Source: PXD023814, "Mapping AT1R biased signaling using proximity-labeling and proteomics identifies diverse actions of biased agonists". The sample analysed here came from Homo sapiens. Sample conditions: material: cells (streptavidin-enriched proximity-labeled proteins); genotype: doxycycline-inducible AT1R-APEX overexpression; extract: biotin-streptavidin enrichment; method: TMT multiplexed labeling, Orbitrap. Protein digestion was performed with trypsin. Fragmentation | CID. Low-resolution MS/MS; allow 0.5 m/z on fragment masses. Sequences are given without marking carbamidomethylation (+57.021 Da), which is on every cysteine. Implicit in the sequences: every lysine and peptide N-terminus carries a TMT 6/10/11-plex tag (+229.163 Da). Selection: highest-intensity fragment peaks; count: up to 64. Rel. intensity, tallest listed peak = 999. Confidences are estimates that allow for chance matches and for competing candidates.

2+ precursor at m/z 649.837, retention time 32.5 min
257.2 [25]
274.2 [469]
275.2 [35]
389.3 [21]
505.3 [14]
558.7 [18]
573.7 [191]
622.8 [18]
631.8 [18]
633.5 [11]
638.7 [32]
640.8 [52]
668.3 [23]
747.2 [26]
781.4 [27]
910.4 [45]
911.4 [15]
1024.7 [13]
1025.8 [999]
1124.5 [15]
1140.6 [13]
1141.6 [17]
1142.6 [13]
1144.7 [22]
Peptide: GMSYLEDVR
How sure: secure
Modified residues: only the fixed ones
Bonds covered: 6 of 8
Measured neutral mass: 1297.659 Da
Stretches of unproven order: G1-S3
Explained peaks:
274.2 → y(2)
389.3 → y(3)
505.3 → b(3)
668.3 → b(4)
781.4 → b(5)
910.4 → b(6)
1124.5 → b(8)
257.2 → y(2)-NH3
640.8 → precursor-H2O^2
911.4 → b(6) 13C